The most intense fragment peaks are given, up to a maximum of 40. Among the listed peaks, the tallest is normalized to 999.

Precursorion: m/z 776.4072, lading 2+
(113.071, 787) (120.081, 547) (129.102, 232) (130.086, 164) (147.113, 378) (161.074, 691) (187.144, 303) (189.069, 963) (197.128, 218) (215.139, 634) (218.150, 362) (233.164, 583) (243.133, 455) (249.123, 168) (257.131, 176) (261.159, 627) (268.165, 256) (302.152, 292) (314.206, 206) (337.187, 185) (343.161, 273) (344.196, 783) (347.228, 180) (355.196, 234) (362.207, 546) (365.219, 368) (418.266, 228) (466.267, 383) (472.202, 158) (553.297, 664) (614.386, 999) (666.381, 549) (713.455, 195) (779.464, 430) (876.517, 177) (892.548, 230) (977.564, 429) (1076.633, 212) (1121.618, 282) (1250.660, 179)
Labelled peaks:
120.081,F immonium
129.102,y(1)-H2O
130.086,y(1)-NH3
147.113,y(1)
161.074,a(2)
189.069,b(2)
215.139,LE-CO internal
218.150,y(2)
243.133,LE internal
249.123,TF internal
302.152,b(3)
314.206,LLS internal
343.161,NDL internal
365.219,y(3)
466.267,y(4)
472.202,LEND internal
553.297,y(5)
666.381,y(6)
779.464,y(7)
892.548,y(8)
1121.618,y(10)
1250.660,y(11)
Candidates, best first: {"GMLENDLLLSTFAK": "near certain"}
Mods: none
Theoretical neutral mass: 1550.8014 Da
Precursor mass error: -1.0 ppm
Bonds covered: 11 of 13
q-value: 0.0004
Observed mass: 1550.800 Da

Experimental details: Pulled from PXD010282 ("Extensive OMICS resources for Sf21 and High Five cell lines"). Species listed for the study: Spodoptera frugiperda and Trichoplusia ni. Sample details: strain: Sf21; material: cells; extract: tryptic peptides, high pH reversed-phase prefractionated; method: MaxQuant Andromeda peak list, HCD FTMS. Protease for the digest: trypsin. Note that fragments of known charge are reported as if singly charged.